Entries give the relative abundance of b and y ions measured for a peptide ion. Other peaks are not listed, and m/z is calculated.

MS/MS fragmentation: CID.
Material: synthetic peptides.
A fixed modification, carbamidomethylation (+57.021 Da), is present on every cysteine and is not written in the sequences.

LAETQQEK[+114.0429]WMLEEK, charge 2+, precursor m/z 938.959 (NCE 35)
276.155 [900] "y2"
314.171 [200] "b3"
405.198 [2900] "y3"
415.219 [600] "b4"
518.282 [5297] "y4"
521.762 [100] "b8(2+)"
543.277 [1100] "b5"
603.795 [100] "y8(2+)"
649.323 [7402] "y5"
667.824 [600] "y9(2+)"
671.336 [1400] "b6"
731.853 [300] "y10(2+)"
736.864 [200] "b11(2+)"
782.377 [6601] "y11(2+)"
800.378 [1899] "b7"
801.385 [1100] "b12(2+)"
835.402 [9999] "y6"
846.898 [3100] "y12(2+)"
865.906 [600] "b13(2+)"
882.417 [9701] "y13(2+)"
1042.516 [4199] "b8"
1077.540 [5097] "y7"
1206.582 [5297] "y8"
1228.596 [3200] "b9"
1334.641 [5200] "y9"
1359.636 [3100] "b10"
1462.699 [1400] "y10"
1472.720 [3899] "b11"
1563.747 [800] "y11"
1601.763 [2300] "b12"
1692.790 [200] "y12"
1730.805 [800] "b13"

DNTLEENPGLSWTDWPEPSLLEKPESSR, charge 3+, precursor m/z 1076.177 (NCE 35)
444.209 [200] "b4"
473.254 [300] "y8(2+)"
573.251 [300] "b5"
575.278 [700] "y5"
621.838 [1800] "y11(2+)"
686.359 [300] "y12(2+)"
702.294 [300] "b6"
703.373 [600] "y6"
734.886 [2600] "y13(2+)"
816.337 [500] "b7"
827.925 [2800] "y14(2+)"
832.416 [300] "y7"
885.439 [800] "y15(2+)"
913.390 [100] "b8"
935.963 [1400] "y16(2+)"
945.500 [300] "y8"
970.411 [200] "b9"
1029.002 [1400] "y17(2+)"
1058.584 [500] "y9"
1129.060 [600] "y19(2+)"
1157.571 [800] "y20(2+)"
1170.527 [300] "b11"
1206.098 [9999] "y21(2+)"
1242.669 [400] "y11"
1263.119 [3501] "y22(2+)"
1327.640 [3100] "y23(2+)"
1356.607 [100] "b12"
1375.153 [200] "b24(2+)"
1392.162 [4199] "y24(2+)"
1439.675 [200] "b25(2+)"
1448.704 [1400] "y25(2+)"
1457.654 [100] "b13"
1468.764 [400] "y13"
1499.227 [400] "y26(2+)"
1572.681 [200] "b14"
1654.844 [300] "y14"
1758.761 [300] "b15"
1984.856 [200] "b17"

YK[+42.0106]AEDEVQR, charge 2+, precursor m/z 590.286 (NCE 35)
175.119 [100] "y1"
303.178 [400] "y2"
334.176 [3501] "b2"
402.246 [500] "y3"
405.213 [1400] "b3"
508.754 [900] "y8(2+)"
531.289 [800] "y4"
534.256 [400] "b4"
646.315 [1000] "y5"
649.283 [400] "b5"
775.358 [2099] "y6"
778.325 [100] "b6"
846.395 [9999] "y7"
877.394 [300] "b7"
1005.452 [300] "b8"
1016.501 [100] "y8"

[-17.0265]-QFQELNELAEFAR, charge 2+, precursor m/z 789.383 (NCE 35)
246.156 [1300] "y2"
259.108 [400] "b2"
387.166 [2099] "b3"
393.224 [6201] "y3"
516.209 [4899] "b4"
522.267 [9999] "y4"
593.304 [7402] "y5"
596.304 [300] "y10(2+)"
629.293 [3798] "b5"
660.333 [1200] "y11(2+)"
706.388 [3798] "y6"
733.867 [200] "y12(2+)"
743.336 [700] "b6"
835.431 [2199] "y7"
872.378 [4899] "b7"
949.474 [5400] "y8"
985.463 [3100] "b8"
1056.500 [3601] "b9"
1062.558 [1100] "y9"
1185.542 [1200] "b10"
1191.600 [400] "y10"
1332.611 [400] "b11"
1403.648 [400] "b12"

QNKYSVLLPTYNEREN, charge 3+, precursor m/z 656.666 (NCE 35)
243.109 [100] "b2"
371.204 [200] "b3"
412.680 [200] "y6(2+)"
417.229 [900] "b7(2+)"
418.204 [400] "y3"
463.204 [100] "y7(2+)"
473.771 [5097] "b8(2+)"
511.731 [9999] "y8(2+)"
522.298 [300] "b9(2+)"
534.267 [100] "b4"
547.247 [400] "y4"
568.273 [1300] "y9(2+)"
572.822 [400] "b10(2+)"
621.299 [300] "b5"
624.815 [200] "y10(2+)"
661.290 [300] "y5"
711.375 [300] "b12(2+)"
720.367 [300] "b6"
775.896 [200] "b13(2+)"
799.396 [300] "y13(2+)"
824.353 [700] "y6"
833.452 [1600] "b7"
853.947 [700] "b14(2+)"
863.444 [200] "y14(2+)"
918.468 [1200] "b15(2+)"
925.401 [500] "y7"
946.536 [4599] "b8"
1022.454 [6000] "y8"
1135.538 [200] "y9"

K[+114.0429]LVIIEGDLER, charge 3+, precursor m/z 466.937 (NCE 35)
175.119 [700] "y1"
209.126 [200] "y3(2+)"
266.640 [300] "y4(2+)"
284.694 [200] "b4(2+)"
295.151 [1400] "y5(2+)"
304.162 [2099] "y2"
341.237 [3100] "b5(2+)"
356.229 [500] "b2"
359.672 [4499] "y6(2+)"
405.758 [6498] "b6(2+)"
416.214 [2199] "y7(2+)"
417.246 [1999] "y3"
434.269 [2500] "b7(2+)"
455.298 [1300] "b3"
491.782 [1700] "b8(2+)"
522.290 [300] "y9(2+)"
532.273 [2099] "y4"
548.324 [1000] "b9(2+)"
568.382 [6401] "b4"
589.294 [9999] "y5"
612.845 [600] "b10(2+)"
681.466 [3798] "b5"
718.337 [3601] "y6"
810.508 [700] "b6"
831.421 [200] "y7"
982.557 [100] "b8"

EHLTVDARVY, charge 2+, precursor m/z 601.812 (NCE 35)
182.081 [588] "y1"
267.109 [2744] "b2"
281.150 [392] "y2"
361.695 [1960] "y6(2+)"
380.193 [3725] "b3"
437.251 [784] "y3"
461.741 [784] "b8(2+)"
468.761 [196] "y8(2+)"
481.241 [784] "b4"
508.288 [6469] "y4"
511.275 [9999] "b9(2+)"
537.291 [980] "y9(2+)"
580.309 [1177] "b5"
623.315 [5488] "y5"
695.336 [3137] "b6"
722.383 [3137] "y6"
823.431 [6469] "y7"
922.474 [392] "b8"
936.515 [5688] "y8"
1021.543 [196] "b9"

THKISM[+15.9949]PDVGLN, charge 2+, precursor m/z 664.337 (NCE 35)
239.114 [1053] "b2"
303.166 [316] "y3"
367.209 [526] "b3"
402.235 [842] "y4"
463.724 [316] "b8(2+)"
480.293 [1368] "b4"
513.258 [1473] "b9(2+)"
517.262 [211] "y5"
541.769 [947] "b10(2+)"
567.325 [737] "b5"
598.311 [9999] "b11(2+)"
614.314 [7577] "y6"
714.360 [6103] "b6"
761.350 [737] "y7"
811.413 [211] "b7"
848.382 [526] "y8"
926.440 [2106] "b8"
961.466 [842] "y9"
1025.508 [1789] "b9"
1082.530 [316] "b10"
1089.561 [1368] "y10"
1195.614 [316] "b11"

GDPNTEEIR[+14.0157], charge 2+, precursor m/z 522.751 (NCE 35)
189.135 [200] "y1"
302.219 [300] "y2"
384.151 [100] "b4"
431.261 [200] "y3"
436.727 [9999] "y7(2+)"
485.199 [300] "b5"
494.241 [7001] "y8(2+)"
560.304 [300] "y4"
614.242 [100] "b6"
661.352 [200] "y5"
743.284 [100] "b7"
856.368 [200] "b8"
872.447 [200] "y7"

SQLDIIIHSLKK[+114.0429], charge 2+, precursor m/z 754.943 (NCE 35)
216.098 [500] "b2"
261.156 [2500] "y1"
329.182 [600] "b3"
389.251 [1899] "y2"
420.259 [200] "y6(2+)"
444.209 [1600] "b4"
460.764 [400] "b8(2+)"
476.801 [300] "y7(2+)"
502.335 [1400] "y3"
504.280 [300] "b9(2+)"
533.343 [300] "y8(2+)"
557.293 [2199] "b5"
560.822 [200] "b10(2+)"
589.367 [4399] "y4"
590.856 [1700] "y9(2+)"
624.869 [1100] "b11(2+)"
647.398 [2800] "y10(2+)"
670.377 [1800] "b6"
711.427 [1000] "y11(2+)"
726.426 [9999] "y5"
783.461 [700] "b7"
839.510 [6298] "y6"
920.520 [2500] "b8"
952.594 [5200] "y7"
1007.552 [1000] "b9"
1065.678 [1999] "y8"
1120.636 [1700] "b10"
1180.705 [1800] "y9"
1248.731 [3798] "b11"
1293.789 [500] "y10"

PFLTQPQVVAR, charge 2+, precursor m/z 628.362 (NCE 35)
245.128 [1600] "b2"
246.156 [400] "y2"
345.224 [500] "y3"
358.213 [1400] "b3"
444.293 [200] "y4"
459.260 [700] "b4"
506.301 [200] "y9(2+)"
572.352 [200] "y5"
579.835 [300] "y10(2+)"
587.319 [3200] "b5"
669.404 [9999] "y6"
797.463 [2400] "y7"
898.510 [4099] "y8"
911.499 [400] "b8"
1010.567 [300] "b9"
1011.595 [3000] "y9"
1081.604 [200] "b10"
1158.663 [200] "y10"

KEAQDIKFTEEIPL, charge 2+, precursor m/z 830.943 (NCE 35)
329.182 [200] "b3"
342.239 [200] "y3"
457.241 [200] "b4"
572.267 [900] "b5"
595.806 [200] "b10(2+)"
660.328 [1000] "b11(2+)"
666.856 [200] "y11(2+)"
685.352 [2600] "b6"
701.372 [400] "y6"
716.870 [9999] "b12(2+)"
765.396 [2500] "b13(2+)"
813.446 [1500] "b7"
960.515 [500] "b8"
976.535 [800] "y8"
1061.563 [300] "b9"
1089.619 [500] "y9"
1190.605 [200] "b10"
1204.646 [200] "y10"
1319.648 [500] "b11"
1403.742 [200] "y12"
1432.732 [8700] "b12"
1532.784 [100] "y13"